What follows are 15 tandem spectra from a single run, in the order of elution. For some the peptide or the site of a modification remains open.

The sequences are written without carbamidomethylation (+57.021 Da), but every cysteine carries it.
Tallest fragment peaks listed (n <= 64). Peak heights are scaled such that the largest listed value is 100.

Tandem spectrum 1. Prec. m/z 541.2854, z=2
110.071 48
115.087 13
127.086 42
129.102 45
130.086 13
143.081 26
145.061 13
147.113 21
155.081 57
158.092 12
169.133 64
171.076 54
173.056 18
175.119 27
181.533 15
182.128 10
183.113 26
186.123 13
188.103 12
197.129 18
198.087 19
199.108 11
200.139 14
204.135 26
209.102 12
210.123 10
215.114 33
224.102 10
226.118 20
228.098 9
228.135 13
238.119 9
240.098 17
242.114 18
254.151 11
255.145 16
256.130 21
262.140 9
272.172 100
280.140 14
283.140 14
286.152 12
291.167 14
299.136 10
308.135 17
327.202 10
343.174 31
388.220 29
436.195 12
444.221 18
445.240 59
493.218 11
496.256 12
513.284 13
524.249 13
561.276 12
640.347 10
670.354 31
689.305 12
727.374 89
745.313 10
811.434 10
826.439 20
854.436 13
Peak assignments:
| m/z | ion |
|---|---|
| 147.11 | y1 +K |
| 204.14 | y2 +G |
| 291.17 | y3 +S |
| 388.22 | y4 +P |
| 445.24 | y5 +G |
| 670.35 | y7 +PQ |
| 727.37 | y8 +G |
| 826.44 | y9 +V |
| 256.13 | b3 +TGP |
| 129.10 | y1-H2O |
| 130.09 | y1-NH3 |
| 186.12 | y2-H2O |
| 238.12 | b3-H2O |
| 228.14 | a3 |
| 224.10 | internal GPS-H2O |
| 242.11 | internal GPS |
| 254.15 | internal GPV |
| 283.14 | internal GPQ |
| 299.14 | internal GPSG |
| 524.25 | internal PQGPSG |
First choice: TGPVGPQGPSGK - good
Mods: none
Error: -0.1 ppm
Intensity explained: 34%
Measured neutral mass: 1080.556 Da
Stretches of unproven order: T1-P3, P6-Q7

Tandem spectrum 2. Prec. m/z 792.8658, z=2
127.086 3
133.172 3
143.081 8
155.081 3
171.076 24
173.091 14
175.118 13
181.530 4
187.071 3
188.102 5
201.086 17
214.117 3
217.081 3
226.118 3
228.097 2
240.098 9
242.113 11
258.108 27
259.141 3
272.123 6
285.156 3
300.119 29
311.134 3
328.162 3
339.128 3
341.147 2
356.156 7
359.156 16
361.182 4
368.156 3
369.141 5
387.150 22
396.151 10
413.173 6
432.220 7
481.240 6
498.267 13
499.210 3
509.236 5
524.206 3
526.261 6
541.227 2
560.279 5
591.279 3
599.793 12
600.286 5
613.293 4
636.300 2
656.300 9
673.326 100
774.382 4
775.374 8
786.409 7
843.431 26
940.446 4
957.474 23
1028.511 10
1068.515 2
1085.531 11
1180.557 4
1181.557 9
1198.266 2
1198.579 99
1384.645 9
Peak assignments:
| m/z | ion |
|---|---|
| 1198.58 | y12 |
| 599.79 | y12²⁺ |
| 1384.65 | y14 +GE |
| 201.09 | b2 +AE |
| 258.11 | b3 +G |
| 387.15 | b4 +E |
| 541.23 | b6 +PG |
| 1181.56 | y12-NH3 |
| 591.28 | y12-NH3²⁺ |
| 240.10 | b3-H2O |
| 369.14 | b4-H2O |
| 173.09 | a2 |
| 359.16 | a4 |
| 226.12 | internal PGA |
| 341.15 | internal GEPG |
First choice: AEGEPGASHSGSKQDK - good
Mods: none
Error: -0.3 ppm
Intensity explained: 37%
Measured neutral mass: 1583.717 Da
Stretches of unproven order: A1-E2, P5-G6, A7-K16

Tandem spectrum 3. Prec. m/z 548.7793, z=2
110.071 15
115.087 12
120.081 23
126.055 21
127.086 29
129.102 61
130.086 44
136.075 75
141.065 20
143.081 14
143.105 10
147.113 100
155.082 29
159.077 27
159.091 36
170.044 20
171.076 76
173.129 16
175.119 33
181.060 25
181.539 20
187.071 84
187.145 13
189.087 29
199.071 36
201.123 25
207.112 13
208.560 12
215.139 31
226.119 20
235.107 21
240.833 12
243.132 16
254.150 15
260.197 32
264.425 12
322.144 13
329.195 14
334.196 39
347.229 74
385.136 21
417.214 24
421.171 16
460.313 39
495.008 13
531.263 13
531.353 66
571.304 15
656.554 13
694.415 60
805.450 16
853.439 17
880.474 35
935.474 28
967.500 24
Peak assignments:
| m/z | ion |
|---|---|
| 147.11 | y1 +K |
| 260.20 | y2 +I |
| 347.23 | y3 +S |
| 460.31 | y4 +I |
| 531.35 | y5 +A |
| 694.42 | y6 +Y |
| 880.47 | y8 +GE |
| 967.50 | y9 +S |
| 129.10 | y1-H2O |
| 130.09 | y1-NH3 |
| 805.45 | y7-H2O |
| 199.07 | b2-H2O |
| 385.14 | b4-H2O |
| 189.09 | a2 |
| 159.08 | internal GE-CO |
| 173.13 | internal IS-CO |
| 187.07 | internal GE |
| 201.12 | internal IS |
| 207.11 | internal YA-CO |
| 235.11 | internal YA |
| 421.17 | internal GEYA |
| 136.08 | Y immonium |
First choice: ESGEYAISIK - firm
Mods: none
Error: -0.7 ppm
Intensity explained: 57%
Measured neutral mass: 1095.544 Da
Stretches of unproven order: G3-E4

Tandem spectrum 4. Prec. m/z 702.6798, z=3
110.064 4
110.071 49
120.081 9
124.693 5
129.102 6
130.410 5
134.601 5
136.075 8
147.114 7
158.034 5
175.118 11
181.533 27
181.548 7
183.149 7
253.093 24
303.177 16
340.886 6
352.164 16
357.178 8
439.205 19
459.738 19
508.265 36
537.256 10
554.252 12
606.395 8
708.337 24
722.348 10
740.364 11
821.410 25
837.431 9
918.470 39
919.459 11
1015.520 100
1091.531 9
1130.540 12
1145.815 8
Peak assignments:
| m/z | ion |
|---|---|
| 175.12 | y1 +R |
| 303.18 | y2 +Q |
| 708.34 | y5 +FEE |
| 821.41 | y6 +L |
| 918.47 | y7 +P |
| 459.74 | y7²⁺ |
| 1015.52 | y8 +P |
| 508.27 | y8²⁺ |
| 1130.54 | y9 +D |
| 352.16 | b3 +VDH |
| 1091.53 | b10 |
| 537.26 | b10-H2O²⁺ |
| 253.09 | internal DH |
| 110.07 | H immonium |
| 120.08 | F immonium |
First choice: VDHSVTSLHDPPLFEEQR - good
Mods: none
Error: -0.1 ppm
Intensity explained: 68%
Measured neutral mass: 2105.018 Da
Stretches of unproven order: V1-H3, S4-H9, F14-E16

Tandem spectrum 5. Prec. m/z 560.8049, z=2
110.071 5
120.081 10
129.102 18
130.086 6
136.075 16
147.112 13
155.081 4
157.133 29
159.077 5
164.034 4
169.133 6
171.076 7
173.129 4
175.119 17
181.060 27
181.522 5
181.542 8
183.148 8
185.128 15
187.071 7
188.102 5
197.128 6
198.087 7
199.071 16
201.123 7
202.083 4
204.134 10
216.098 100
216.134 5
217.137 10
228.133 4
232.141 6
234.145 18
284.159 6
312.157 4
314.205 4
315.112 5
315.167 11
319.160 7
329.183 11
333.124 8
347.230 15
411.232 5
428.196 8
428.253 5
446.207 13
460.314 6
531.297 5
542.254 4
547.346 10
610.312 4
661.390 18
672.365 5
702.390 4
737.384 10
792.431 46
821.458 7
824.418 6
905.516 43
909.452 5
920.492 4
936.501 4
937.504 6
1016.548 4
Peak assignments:
| m/z | ion |
|---|---|
| 147.11 | y1 +K |
| 234.15 | y2 +S |
| 347.23 | y3 +L |
| 460.31 | y4 +L |
| 547.35 | y5 +S |
| 661.39 | y6 +N |
| 792.43 | y7 +M |
| 905.52 | y8 +I |
| 216.10 | b2 +SQ |
| 329.18 | b3 +I |
| 129.10 | y1-H2O |
| 130.09 | y1-NH3 |
| 216.13 | y2-H2O |
| 1016.55 | y9-NH3 |
| 198.09 | b2-H2O |
| 199.07 | b2-NH3 |
| 312.16 | b3-NH3 |
| 188.10 | a2 |
| 173.13 | internal SL-CO |
| 201.12 | internal SL |
| 202.08 | internal NS |
| 315.11 | internal MNS-H2O |
| 315.17 | internal NSL |
| 333.12 | internal MNS |
| 428.25 | internal NSLL |
| 446.21 | internal IMNS |
First choice: SQIMNSLLSK - firm
Mods: none
Error: -0.5 ppm
Intensity explained: 57%
Measured neutral mass: 1119.595 Da
Stretches of unproven order: S1-Q2

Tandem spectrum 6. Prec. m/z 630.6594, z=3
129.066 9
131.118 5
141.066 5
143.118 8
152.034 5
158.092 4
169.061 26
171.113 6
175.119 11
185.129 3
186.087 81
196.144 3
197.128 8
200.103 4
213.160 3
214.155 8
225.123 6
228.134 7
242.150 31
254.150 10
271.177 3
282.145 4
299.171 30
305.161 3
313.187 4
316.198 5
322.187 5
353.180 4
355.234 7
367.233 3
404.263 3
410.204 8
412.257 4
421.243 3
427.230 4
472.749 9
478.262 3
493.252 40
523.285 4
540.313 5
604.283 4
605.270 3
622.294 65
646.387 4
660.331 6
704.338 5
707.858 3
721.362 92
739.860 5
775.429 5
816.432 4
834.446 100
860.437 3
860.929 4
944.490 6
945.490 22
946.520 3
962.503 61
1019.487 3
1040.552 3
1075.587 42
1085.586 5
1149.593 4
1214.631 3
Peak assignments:
| m/z | ion |
|---|---|
| 175.12 | y1 +R |
| 404.26 | y3 +TK |
| 646.39 | y5 +EI |
| 775.43 | y6 +E |
| 1149.59 | y10 |
| 704.34 | y12²⁺ +EE |
| 739.86 | y13²⁺ +A |
| 860.44 | y16²⁺ +GAL |
| 171.11 | b2 +VA |
| 228.13 | b3 +G |
| 299.17 | b4 +A |
| 412.26 | b5 +L |
| 158.09 | y1-NH3 |
| 1214.63 | y11-CH4SO |
| 707.86 | y13-CH4SO²⁺ |
| 143.12 | a2 |
| 271.18 | a4 |
| 945.49 | prec²⁺ |
First choice: VAGALAEEGM[+15.9949]GLEEITKR - good
Mods: oxidation on M10
Error: -0.0 ppm
Intensity explained: 15%
Measured neutral mass: 1888.956 Da
Stretches of unproven order: V1-A2, G9-L12, E14-I15, T16-K17
Further peaks fit a co-eluting peptide: GQLQLVEGNFR (2+, m/z 630.84): b2 186.09, y2 322.19, b4 427.23, y4 493.25, b5 540.31, y5 622.29, y6 721.36, y7 834.45, y8 962.50, y9 1075.59

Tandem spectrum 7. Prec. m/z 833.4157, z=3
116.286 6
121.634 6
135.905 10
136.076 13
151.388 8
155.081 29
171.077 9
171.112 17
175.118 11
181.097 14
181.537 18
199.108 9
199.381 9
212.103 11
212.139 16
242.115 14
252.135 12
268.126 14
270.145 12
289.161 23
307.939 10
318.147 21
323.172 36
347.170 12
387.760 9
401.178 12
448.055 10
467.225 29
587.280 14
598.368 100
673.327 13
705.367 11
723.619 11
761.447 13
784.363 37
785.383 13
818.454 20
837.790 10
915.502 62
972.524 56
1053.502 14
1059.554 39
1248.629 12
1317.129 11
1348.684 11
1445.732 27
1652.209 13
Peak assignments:
| m/z | ion |
|---|---|
| 175.12 | y1 +R |
| 289.16 | y3 +GG |
| 598.37 | y6 +PLV |
| 818.45 | y8 +GY |
| 915.50 | y9 +P |
| 972.52 | y10 +G |
| 1059.55 | y11 +S |
| 1348.68 | y14 +TST |
| 1445.73 | y15 +P |
| 242.12 | b3 +SGP |
| 467.23 | b5 +PQ |
| 784.36 | b8 +PGY |
| 1053.50 | b11 +PTA |
| 155.08 | internal GP |
| 171.11 | internal PT-CO |
| 181.10 | internal PT-H2O |
| 199.11 | internal PT |
| 212.10 | internal GPG |
| 252.14 | internal GPP |
| 270.15 | internal PTA |
| 318.15 | internal PGY |
| 323.17 | internal PPQ |
| 587.28 | internal PGYPTA |
| 136.08 | Y immonium |
First choice: SGPPQPGYPTAPTSTSGPGYPLVGGR - good
Mods: none
Error: +0.6 ppm
Intensity explained: 71%
Measured neutral mass: 2497.225 Da
Stretches of unproven order: S1-P3, P4-Q5, P6-Y8, P9-A11, T13-T15, G19-Y20, P21-V23

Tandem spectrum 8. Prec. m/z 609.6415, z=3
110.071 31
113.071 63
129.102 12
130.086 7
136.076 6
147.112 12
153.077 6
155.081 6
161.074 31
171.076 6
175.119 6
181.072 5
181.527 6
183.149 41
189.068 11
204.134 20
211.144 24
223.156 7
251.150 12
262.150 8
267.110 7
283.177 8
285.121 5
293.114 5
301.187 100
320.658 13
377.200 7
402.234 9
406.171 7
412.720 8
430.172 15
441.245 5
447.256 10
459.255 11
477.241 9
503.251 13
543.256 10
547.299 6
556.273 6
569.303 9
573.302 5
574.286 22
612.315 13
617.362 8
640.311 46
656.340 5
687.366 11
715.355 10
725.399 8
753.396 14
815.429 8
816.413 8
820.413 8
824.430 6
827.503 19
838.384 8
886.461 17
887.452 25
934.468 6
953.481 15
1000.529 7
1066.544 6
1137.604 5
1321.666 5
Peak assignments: -
First choice: none found
Measured neutral mass: 1825.903 Da

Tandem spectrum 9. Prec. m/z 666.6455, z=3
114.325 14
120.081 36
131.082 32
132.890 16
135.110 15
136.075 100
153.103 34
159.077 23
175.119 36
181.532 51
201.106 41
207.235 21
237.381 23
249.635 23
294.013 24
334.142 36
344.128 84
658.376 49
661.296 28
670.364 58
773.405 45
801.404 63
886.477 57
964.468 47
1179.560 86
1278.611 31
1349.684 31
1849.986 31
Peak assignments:
| m/z | ion |
|---|---|
| 175.12 | y1 +R |
| 670.36 | y6 |
| 801.40 | y7 +M |
| 964.47 | y8 +Y |
| 1179.56 | y10 +NT |
| 159.08 | b2 +SA |
| 131.08 | a2 |
| 334.14 | internal DFA |
| 344.13 | internal PMD |
| 120.08 | F immonium |
| 136.08 | Y immonium |
First choice: SAPMDFAVNTYMSHTGIR - good
Mods: none
Error: +0.6 ppm
Intensity explained: 53%
Measured neutral mass: 1996.915 Da
Stretches of unproven order: S1-A2, P3-V8, N9-T10, S13-I17

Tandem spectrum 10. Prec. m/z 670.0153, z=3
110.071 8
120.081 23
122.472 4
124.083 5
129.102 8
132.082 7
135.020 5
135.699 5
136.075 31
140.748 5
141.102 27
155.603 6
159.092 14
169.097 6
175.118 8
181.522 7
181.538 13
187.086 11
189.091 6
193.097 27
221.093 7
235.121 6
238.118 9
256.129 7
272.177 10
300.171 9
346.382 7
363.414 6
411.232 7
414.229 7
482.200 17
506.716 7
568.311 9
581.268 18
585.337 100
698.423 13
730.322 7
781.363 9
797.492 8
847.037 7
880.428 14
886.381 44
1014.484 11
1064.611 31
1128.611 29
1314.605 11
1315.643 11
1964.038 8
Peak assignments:
| m/z | ion |
|---|---|
| 175.12 | y1 +R |
| 585.34 | y5 |
| 698.42 | y6 +L |
| 797.49 | y7 +V |
| 1128.61 | y10 +PSM[+15.9949] |
| 300.17 | b2 +LW |
| 781.36 | b6 |
| 880.43 | b7 +V |
| 568.31 | y5-NH3 |
| 1064.61 | y10-CH4SO |
| 272.18 | a2 |
| 482.20 | internal NTEH |
| 110.07 | H immonium |
| 159.09 | W immonium |
First choice: LWNTEHVPSM[+15.9949]VLPALER - good
Mods: oxidation on M10
Error: -0.4 ppm
Intensity explained: 42%
Measured neutral mass: 2007.024 Da
Stretches of unproven order: L1-W2, N3-H6, P8-M10, P13-E16

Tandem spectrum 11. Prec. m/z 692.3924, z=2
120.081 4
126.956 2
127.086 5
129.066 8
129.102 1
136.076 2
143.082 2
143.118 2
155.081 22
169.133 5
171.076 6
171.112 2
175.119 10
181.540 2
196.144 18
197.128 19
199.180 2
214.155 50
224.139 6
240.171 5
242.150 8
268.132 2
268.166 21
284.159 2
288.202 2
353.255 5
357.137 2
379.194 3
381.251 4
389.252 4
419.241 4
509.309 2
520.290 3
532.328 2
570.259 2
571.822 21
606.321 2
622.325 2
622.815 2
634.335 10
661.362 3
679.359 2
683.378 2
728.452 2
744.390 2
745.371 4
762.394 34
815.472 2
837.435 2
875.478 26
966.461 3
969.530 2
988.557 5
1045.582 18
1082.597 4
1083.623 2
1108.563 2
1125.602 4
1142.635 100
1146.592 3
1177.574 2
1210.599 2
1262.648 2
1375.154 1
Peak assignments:
| m/z | ion |
|---|---|
| 175.12 | y1 +R |
| 288.20 | y2 +I |
| 389.25 | y3 +T |
| 520.29 | y4 +M |
| 634.34 | y5 +N |
| 762.39 | y6 +Q |
| 875.48 | y7 +I |
| 988.56 | y8 +L |
| 1045.58 | y9 +G |
| 1142.64 | y10 +P |
| 571.82 | y10²⁺ |
| 242.15 | b2 +QI |
| 509.31 | b5 +PGL |
| 745.37 | y6-NH3 |
| 1125.60 | y10-NH3 |
| 224.14 | b2-H2O |
| 379.19 | b4-NH3 |
| 214.16 | a2 |
| 127.09 | internal PG-CO |
| 143.12 | internal GL-CO |
| 155.08 | internal PG |
| 171.11 | internal GL |
| 268.17 | internal IPG |
| 381.25 | internal IPGL |
First choice: QIPGLIQNMTIR - firm
Mods: none
Error: -0.1 ppm
Intensity explained: 73%
Measured neutral mass: 1382.770 Da
Stretches of unproven order: Q1-I2

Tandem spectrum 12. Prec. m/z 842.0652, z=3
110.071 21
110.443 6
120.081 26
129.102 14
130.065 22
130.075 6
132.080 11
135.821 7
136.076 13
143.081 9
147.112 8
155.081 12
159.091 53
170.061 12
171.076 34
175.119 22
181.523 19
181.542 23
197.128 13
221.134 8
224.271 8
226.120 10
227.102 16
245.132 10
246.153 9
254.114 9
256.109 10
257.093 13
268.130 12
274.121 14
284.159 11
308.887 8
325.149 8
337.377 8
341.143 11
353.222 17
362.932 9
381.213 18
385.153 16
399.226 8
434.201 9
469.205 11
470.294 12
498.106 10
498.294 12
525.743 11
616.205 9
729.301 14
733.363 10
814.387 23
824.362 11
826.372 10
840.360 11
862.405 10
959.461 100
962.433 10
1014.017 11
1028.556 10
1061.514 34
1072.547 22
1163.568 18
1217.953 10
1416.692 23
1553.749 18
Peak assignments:
| m/z | ion |
|---|---|
| 175.12 | y1 +R |
| 246.15 | y2 +A |
| 733.36 | y6 |
| 862.41 | y7 +E |
| 959.46 | y8 +P |
| 1072.55 | y9 +I |
| 1416.69 | y12 +ACI |
| 1553.75 | y13 +H |
| 1061.51 | y18²⁺ |
| 274.12 | b2 +WS |
| 256.11 | b2-H2O |
| 385.15 | b3-H2O |
| 341.14 | internal PEN |
| 110.07 | H immonium |
| 159.09 | W immonium |
First choice: WSEPPTCLHACIIPENIMEAR - firm
Mods: only the fixed ones
Error: +1.1 ppm
Intensity explained: 38%
Measured neutral mass: 2523.174 Da
Stretches of unproven order: W1-S2, P4-L8, A10-I12, N16-E19

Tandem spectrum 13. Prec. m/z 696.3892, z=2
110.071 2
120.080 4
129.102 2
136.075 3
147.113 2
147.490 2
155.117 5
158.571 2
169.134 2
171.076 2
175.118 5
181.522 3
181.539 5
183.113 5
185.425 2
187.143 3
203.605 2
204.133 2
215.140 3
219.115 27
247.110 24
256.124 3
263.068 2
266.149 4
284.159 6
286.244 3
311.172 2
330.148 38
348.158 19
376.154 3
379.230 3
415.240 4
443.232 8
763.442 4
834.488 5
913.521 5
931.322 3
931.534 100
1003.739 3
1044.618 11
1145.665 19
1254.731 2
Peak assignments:
| m/z | ion |
|---|---|
| 175.12 | y1 +R |
| 763.44 | y7 |
| 834.49 | y8 +A |
| 931.53 | y9 +P |
| 1044.62 | y10 +I |
| 1145.67 | y11 +T |
| 247.11 | b2 +M[+15.9949]V |
| 348.16 | b3 +T |
| 913.52 | y9-H2O |
| 183.11 | b2-CH4SO |
| 284.16 | b3-CH4SO |
| 330.15 | b3-H2O |
| 443.23 | b4-H2O |
| 219.12 | a2 |
| 187.14 | internal TI-CO |
| 215.14 | internal TI |
| 120.08 | F immonium |
First choice: M[+15.9949]VTIPAGSILAFR - firm
Mods: oxidation on M1
Error: -0.3 ppm
Intensity explained: 81%
Measured neutral mass: 1390.764 Da
Stretches of unproven order: M1-V2, G7-F12

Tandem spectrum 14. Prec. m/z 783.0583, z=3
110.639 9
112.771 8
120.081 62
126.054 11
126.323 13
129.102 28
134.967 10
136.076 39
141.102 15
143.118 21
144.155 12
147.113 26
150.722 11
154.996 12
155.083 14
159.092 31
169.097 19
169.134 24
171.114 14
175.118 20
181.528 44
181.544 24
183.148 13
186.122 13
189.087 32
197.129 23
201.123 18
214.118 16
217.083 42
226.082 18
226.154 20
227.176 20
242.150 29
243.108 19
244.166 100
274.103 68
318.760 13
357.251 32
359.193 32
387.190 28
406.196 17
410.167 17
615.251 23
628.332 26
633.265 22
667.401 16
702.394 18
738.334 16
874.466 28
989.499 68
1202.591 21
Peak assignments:
| m/z | ion |
|---|---|
| 147.11 | y1 +K |
| 244.17 | y2 +P |
| 357.25 | y3 +L |
| 874.47 | y8 |
| 989.50 | y9 +D |
| 1202.59 | y11 +NV |
| 217.08 | b2 +SE |
| 274.10 | b3 +G |
| 387.19 | b4 +L |
| 628.33 | b6 +QL |
| 129.10 | y1-H2O |
| 226.15 | y2-H2O |
| 189.09 | a2 |
| 359.19 | a4 |
| 143.12 | internal GL-CO |
| 171.11 | internal GL |
| 186.12 | internal NV-CO |
| 201.12 | internal TV |
| 214.12 | internal NV |
| 242.15 | internal LQ |
| 243.11 | internal QN |
| 120.08 | F immonium |
First choice: SEGLQLNFQQNVDDAMTVLPK - firm
Mods: none
Error: +0.2 ppm
Intensity explained: 58%
Measured neutral mass: 2346.153 Da
Stretches of unproven order: S1-E2, Q5-L6, N7-Q10, N11-V12, D14-V18

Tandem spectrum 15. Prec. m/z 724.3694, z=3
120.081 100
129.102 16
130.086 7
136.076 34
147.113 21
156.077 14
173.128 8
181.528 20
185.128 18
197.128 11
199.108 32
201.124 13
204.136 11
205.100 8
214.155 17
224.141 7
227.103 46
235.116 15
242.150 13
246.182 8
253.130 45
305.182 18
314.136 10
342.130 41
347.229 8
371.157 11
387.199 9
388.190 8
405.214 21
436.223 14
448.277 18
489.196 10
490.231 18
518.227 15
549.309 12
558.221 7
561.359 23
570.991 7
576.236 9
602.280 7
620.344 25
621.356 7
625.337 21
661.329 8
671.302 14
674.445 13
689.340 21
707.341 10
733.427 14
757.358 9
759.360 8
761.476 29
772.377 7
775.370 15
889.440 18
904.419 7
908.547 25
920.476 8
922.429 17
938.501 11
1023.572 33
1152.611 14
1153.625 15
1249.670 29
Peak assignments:
| m/z | ion |
|---|---|
| 147.11 | y1 +K |
| 246.18 | y2 +V |
| 347.23 | y3 +T |
| 448.28 | y4 +T |
| 561.36 | y5 +L |
| 674.45 | y6 +I |
| 761.48 | y7 +S |
| 908.55 | y8 +F |
| 1023.57 | y9 +D |
| 1152.61 | y10 +E |
| 1249.67 | y11 +P |
| 625.34 | y11²⁺ |
| 242.15 | b2 +QL |
| 405.21 | b3 +Y |
| 922.43 | b8 |
| 129.10 | y1-H2O |
| 130.09 | y1-NH3 |
| 224.14 | b2-H2O |
| 387.20 | b3-H2O |
| 388.19 | b3-NH3 |
| 757.36 | b7-H2O |
| 904.42 | b8-H2O |
| 214.16 | a2 |
| 173.13 | internal SI-CO |
| 199.11 | internal PE-CO |
| 201.12 | internal SI |
| 227.10 | internal PE |
| 314.14 | internal PES |
| 342.13 | internal PED |
| 371.16 | internal PESG |
| 489.20 | internal FPED |
| 518.23 | internal PESGF |
| 120.08 | F immonium |
| 136.08 | Y immonium |
| 1153.63 | y10 isotope |
First choice: QLYPESGFPEDFSILTTVK - firm
Mods: none
Error: +1.4 ppm
Intensity explained: 64%
Measured neutral mass: 2170.086 Da
Stretches of unproven order: Q1-L2, P4-F8

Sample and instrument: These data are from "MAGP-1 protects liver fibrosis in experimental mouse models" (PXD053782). Species: Mus musculus. Sample details: material: liver extracellular matrix scaffold; genotype: wild type (Mfap2+/+ littermate); treatment: carbon tetrachloride (CCl4) injection; time: 8 weeks of CCl4; extract: decellularized insoluble matrix, in-solution digest. Protein digestion was performed with trypsin. Setup: LTQ Orbitrap Elite, HCD.